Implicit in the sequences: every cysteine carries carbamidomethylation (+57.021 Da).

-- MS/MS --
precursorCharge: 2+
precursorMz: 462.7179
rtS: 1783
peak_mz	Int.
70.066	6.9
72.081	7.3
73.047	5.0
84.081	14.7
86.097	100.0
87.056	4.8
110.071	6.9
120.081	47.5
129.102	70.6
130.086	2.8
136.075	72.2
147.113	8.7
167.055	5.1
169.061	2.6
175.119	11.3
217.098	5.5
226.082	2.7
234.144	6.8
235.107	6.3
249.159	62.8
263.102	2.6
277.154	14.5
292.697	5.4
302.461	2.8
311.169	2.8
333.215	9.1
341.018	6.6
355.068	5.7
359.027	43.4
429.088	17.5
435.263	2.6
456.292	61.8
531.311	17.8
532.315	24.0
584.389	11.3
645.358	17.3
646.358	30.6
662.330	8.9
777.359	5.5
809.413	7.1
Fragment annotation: y1 +K (147.113), y2 +S (234.144), y3 +V (333.215), y6 +DDV (662.330), y7 +D (777.359), b2 +FD (263.102), y1-H2O (129.102), y1-NH3 (130.086), a2 (235.107), imm. V (72.081), imm. K-NH3 (84.081), imm. F (120.081)
Best match: FDDDVVSK
Probability correct: 90%
Mods: none; Theoretical neutral mass: 923.4236 Da; Precursor mass error: -2.6 ppm; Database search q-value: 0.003; Order not shown by the fragments: D3-V5

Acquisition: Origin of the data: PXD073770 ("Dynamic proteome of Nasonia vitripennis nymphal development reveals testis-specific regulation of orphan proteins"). The specimen is from Nasonia vitripennis. Enzyme used for proteolysis: trypsin. MS used: Q Exactive HF.